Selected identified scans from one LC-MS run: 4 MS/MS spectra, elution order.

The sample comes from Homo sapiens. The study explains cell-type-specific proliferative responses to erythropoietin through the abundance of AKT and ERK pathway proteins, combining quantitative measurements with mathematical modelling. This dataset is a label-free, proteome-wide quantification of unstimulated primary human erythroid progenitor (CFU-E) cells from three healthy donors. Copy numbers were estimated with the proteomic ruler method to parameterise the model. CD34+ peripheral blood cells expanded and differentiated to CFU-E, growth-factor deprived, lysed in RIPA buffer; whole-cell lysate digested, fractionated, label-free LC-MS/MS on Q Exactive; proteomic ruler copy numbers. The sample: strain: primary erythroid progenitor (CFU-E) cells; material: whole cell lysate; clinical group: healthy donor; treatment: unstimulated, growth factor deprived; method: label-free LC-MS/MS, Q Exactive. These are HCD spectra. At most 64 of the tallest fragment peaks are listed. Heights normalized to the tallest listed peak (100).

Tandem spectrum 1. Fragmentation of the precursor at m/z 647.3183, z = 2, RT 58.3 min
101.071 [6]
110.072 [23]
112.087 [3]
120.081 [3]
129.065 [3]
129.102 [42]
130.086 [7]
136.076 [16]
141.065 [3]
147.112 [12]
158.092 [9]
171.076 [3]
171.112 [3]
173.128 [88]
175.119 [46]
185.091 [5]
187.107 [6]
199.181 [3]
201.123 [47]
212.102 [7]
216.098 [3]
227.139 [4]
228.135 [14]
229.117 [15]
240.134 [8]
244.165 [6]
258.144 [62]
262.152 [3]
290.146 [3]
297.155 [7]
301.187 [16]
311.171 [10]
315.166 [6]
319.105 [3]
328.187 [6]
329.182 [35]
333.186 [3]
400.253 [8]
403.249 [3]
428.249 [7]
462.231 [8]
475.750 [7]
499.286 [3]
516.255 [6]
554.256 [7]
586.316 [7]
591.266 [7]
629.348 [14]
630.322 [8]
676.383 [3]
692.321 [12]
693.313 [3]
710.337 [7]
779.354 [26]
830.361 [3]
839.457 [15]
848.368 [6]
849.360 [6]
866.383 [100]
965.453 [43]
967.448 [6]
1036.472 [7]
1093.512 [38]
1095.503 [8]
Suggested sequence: SLGAVSSTEEASR 99%
Modifications: none
Formula: C51H88N16O23
Monoisotopic mass: 1292.6208 Da
Source protein: Small integral membrane protein 1 (SMIM1, B2RUZ4)
Observed mass: 1292.622 Da
Peak assignments:
101.071 [6] internal GA-CO
110.072 [23] none
112.087 [3] immonium R-NH3
120.081 [3] none
129.065 [3] internal GA
129.102 [42] none
130.086 [7] none
136.076 [16] none
141.065 [3] none
147.112 [12] none
158.092 [9] y1-NH3
171.076 [3] none
171.112 [3] internal LG
173.128 [88] a2
175.119 [46] y1
185.091 [5] none
187.107 [6] internal VS
199.181 [3] none
201.123 [47] b2
212.102 [7] none
216.098 [3] none
227.139 [4] none
228.135 [14] internal GAV
229.117 [15] none
240.134 [8] b3-H2O
244.165 [6] none
258.144 [62] b3
262.152 [3] y2
290.146 [3] none
297.155 [7] none
301.187 [16] a4
311.171 [10] b4-H2O
315.166 [6] internal GAVS
319.105 [3] none
328.187 [6] none
329.182 [35] b4
333.186 [3] y3
400.253 [8] a5
403.249 [3] none
428.249 [7] b5
462.231 [8] y4
475.750 [7] none
499.286 [3] none
516.255 [6] none
554.256 [7] none
586.316 [7] none
591.266 [7] none
629.348 [14] none
630.322 [8] none
676.383 [3] none
692.321 [12] y6
693.313 [3] none
710.337 [7] none
779.354 [26] y7
830.361 [3] none
839.457 [15] none
848.368 [6] y8-H2O
849.360 [6] y8-NH3
866.383 [100] y8
965.453 [43] y9
967.448 [6] none
1036.472 [7] none
1093.512 [38] y11
1095.503 [8] none

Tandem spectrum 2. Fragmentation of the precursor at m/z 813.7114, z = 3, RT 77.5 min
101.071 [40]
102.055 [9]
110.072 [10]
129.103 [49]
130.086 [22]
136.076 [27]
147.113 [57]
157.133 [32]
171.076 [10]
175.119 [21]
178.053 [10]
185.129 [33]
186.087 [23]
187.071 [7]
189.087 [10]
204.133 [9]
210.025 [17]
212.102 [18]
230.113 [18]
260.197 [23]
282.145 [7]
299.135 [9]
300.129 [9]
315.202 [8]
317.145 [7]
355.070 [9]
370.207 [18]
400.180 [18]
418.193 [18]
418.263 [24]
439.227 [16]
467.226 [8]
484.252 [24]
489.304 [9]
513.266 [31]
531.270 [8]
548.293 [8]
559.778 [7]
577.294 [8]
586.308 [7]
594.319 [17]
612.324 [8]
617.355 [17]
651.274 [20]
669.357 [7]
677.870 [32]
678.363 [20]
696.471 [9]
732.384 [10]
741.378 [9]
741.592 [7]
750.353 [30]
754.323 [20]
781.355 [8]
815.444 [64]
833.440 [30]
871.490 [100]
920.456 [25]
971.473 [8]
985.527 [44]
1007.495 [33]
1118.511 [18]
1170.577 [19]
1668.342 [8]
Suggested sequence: STQTLVEGENDEQSSTDQASAIK with an M+1 precursor 90%
Modifications: none
Formula: C97H160N28O45
Monoisotopic mass: 2437.1092 Da
Source protein: E3 ubiquitin-protein ligase UBR4 (UBR4, Q5T4S7)
Observed mass: 2438.112 Da (M+1 peak)
Peak assignments:
101.071 [40] immonium Q
102.055 [9] immonium E
110.072 [10] none
129.103 [49] y1-H2O
130.086 [22] y1-NH3
136.076 [27] none
147.113 [57] y1
157.133 [32] none
171.076 [10] b2-H2O
175.119 [21] none
178.053 [10] none
185.129 [33] none
186.087 [23] none
187.071 [7] none
189.087 [10] b2
204.133 [9] none
210.025 [17] none
212.102 [18] internal ASA-H2O
230.113 [18] internal ASA
260.197 [23] y2
282.145 [7] none
299.135 [9] b3-H2O
300.129 [9] none
315.202 [8] none
317.145 [7] b3
355.070 [9] none
370.207 [18] none
400.180 [18] b4-H2O
418.193 [18] b4
418.263 [24] y4
439.227 [16] none
467.226 [8] none
484.252 [24] none
489.304 [9] y5
513.266 [31] b5-H2O
531.270 [8] b5
548.293 [8] none
559.778 [7] y11-NH3++
577.294 [8] none
586.308 [7] none
594.319 [17] none
612.324 [8] b6-H2O
617.355 [17] y6
651.274 [20] none
669.357 [7] none
677.870 [32] none
678.363 [20] none
696.471 [9] none
732.384 [10] y7
741.378 [9] b7-H2O
741.592 [7] none
750.353 [30] none
754.323 [20] none
781.355 [8] none
815.444 [64] none
833.440 [30] y8
871.490 [100] none
920.456 [25] y9
971.473 [8] none
985.527 [44] none
1007.495 [33] y10
1118.511 [18] y11-NH3
1170.577 [19] none
1668.342 [8] none

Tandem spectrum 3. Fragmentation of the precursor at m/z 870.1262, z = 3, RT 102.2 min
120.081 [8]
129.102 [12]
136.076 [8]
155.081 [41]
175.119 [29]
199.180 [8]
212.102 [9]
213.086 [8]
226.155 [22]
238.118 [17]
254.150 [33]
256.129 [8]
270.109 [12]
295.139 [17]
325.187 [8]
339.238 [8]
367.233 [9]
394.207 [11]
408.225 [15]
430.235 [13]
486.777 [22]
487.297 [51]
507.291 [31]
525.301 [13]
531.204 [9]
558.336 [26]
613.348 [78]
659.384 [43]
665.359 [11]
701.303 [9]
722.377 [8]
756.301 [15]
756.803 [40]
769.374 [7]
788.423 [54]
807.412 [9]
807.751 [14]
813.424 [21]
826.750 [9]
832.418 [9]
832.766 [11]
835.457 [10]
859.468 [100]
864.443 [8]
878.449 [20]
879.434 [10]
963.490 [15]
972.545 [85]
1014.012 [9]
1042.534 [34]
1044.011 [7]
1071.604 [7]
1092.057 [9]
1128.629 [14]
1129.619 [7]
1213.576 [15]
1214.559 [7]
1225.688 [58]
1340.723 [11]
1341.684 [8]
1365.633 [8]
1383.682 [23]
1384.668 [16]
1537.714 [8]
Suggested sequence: LGPGTVGTGLGGTAEDPGVIAETAPSKR 99%
Modifications: none
Formula: C111H186N32O40
Monoisotopic mass: 2607.3504 Da
Source protein: Krueppel-like factor 1 (KLF1, Q13351)
Observed mass: 2607.357 Da
Peak assignments:
120.081 [8] none
129.102 [12] none
136.076 [8] none
155.081 [41] internal GP
175.119 [29] y1
199.180 [8] none
212.102 [9] internal GPG
213.086 [8] internal DP
226.155 [22] none
238.118 [17] internal PGT-H2O
254.150 [33] internal PGV
256.129 [8] internal PGT
270.109 [12] internal DPG
295.139 [17] none
325.187 [8] b4
339.238 [8] none
367.233 [9] internal PGVI
394.207 [11] none
408.225 [15] b5-H2O
430.235 [13] y8++
486.777 [22] y9++
487.297 [51] y4
507.291 [31] b6-H2O
525.301 [13] b6
531.204 [9] none
558.336 [26] y5
613.348 [78] y12++
659.384 [43] y6
665.359 [11] b8-H2O
701.303 [9] none
722.377 [8] b9-H2O
756.301 [15] none
756.803 [40] none
769.374 [7] none
788.423 [54] y7
807.412 [9] none
807.751 [14] none
813.424 [21] y26+++
826.750 [9] none
832.418 [9] none
832.766 [11] none
835.457 [10] b10-H2O
859.468 [100] y8
864.443 [8] parent-NH3+++
878.449 [20] y18++
879.434 [10] none
963.490 [15] y20++
972.545 [85] y9
1014.012 [9] y21++
1042.534 [34] y22++
1044.011 [7] none
1071.604 [7] y10
1092.057 [9] y23++
1128.629 [14] y11
1129.619 [7] none
1213.576 [15] none
1214.559 [7] none
1225.688 [58] y12
1340.723 [11] y13
1341.684 [8] none
1365.633 [8] none
1383.682 [23] b16
1384.668 [16] none
1537.714 [8] none

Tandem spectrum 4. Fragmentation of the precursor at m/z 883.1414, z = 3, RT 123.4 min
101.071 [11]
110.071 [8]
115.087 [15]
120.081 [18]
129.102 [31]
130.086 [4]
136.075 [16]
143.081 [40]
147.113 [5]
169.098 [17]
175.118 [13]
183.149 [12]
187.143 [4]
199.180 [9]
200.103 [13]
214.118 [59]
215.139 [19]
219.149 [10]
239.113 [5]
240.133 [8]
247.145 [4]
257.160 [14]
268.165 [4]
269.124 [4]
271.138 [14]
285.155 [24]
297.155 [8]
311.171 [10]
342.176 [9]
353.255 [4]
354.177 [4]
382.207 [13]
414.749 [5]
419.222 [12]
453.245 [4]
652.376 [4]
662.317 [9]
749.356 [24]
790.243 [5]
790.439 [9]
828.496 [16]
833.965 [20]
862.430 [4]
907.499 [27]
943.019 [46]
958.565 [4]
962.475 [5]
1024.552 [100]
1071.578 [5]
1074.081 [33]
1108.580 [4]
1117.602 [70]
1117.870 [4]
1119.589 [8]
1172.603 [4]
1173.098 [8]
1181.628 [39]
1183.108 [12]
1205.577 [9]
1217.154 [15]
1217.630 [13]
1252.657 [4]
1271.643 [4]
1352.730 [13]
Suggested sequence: AAAAQSVYAFSARPLAGGEPVSLGSLR with an M+1 precursor 90%
Modifications: none
Formula: C117H188N34O36
Monoisotopic mass: 2645.3925 Da
Source protein: Glutathione peroxidase 1 (GPX1, P07203)
Observed mass: 2646.402 Da (M+1 peak)
Peak assignments:
101.071 [11] immonium Q
110.071 [8] none
115.087 [15] a2
120.081 [18] immonium F
129.102 [31] none
130.086 [4] none
136.075 [16] immonium Y
143.081 [40] b2
147.113 [5] none
169.098 [17] none
175.118 [13] y1
183.149 [12] none
187.143 [4] none
199.180 [9] none
200.103 [13] internal AQ
214.118 [59] b3
215.139 [19] none
219.149 [10] none
239.113 [5] none
240.133 [8] none
247.145 [4] none
257.160 [14] a4
268.165 [4] none
269.124 [4] none
271.138 [14] internal AAQ
285.155 [24] b4
297.155 [8] none
311.171 [10] none
342.176 [9] internal AAAQ
353.255 [4] none
354.177 [4] none
382.207 [13] none
414.749 [5] y8++
419.222 [12] none
453.245 [4] none
652.376 [4] none
662.317 [9] none
749.356 [24] none
790.243 [5] none
790.439 [9] y16++
828.496 [16] y8
833.965 [20] y17++
862.430 [4] none
907.499 [27] y18++
943.019 [46] y19++
958.565 [4] none
962.475 [5] b10-H2O
1024.552 [100] y20++
1071.578 [5] y11
1074.081 [33] y21++
1108.580 [4] y22-H2O++
1117.602 [70] y22++
1117.870 [4] none
1119.589 [8] none
1172.603 [4] none
1173.098 [8] y23-NH3++
1181.628 [39] y23++
1183.108 [12] none
1205.577 [9] none
1217.154 [15] y24++
1217.630 [13] none
1252.657 [4] y25++
1271.643 [4] none
1352.730 [13] none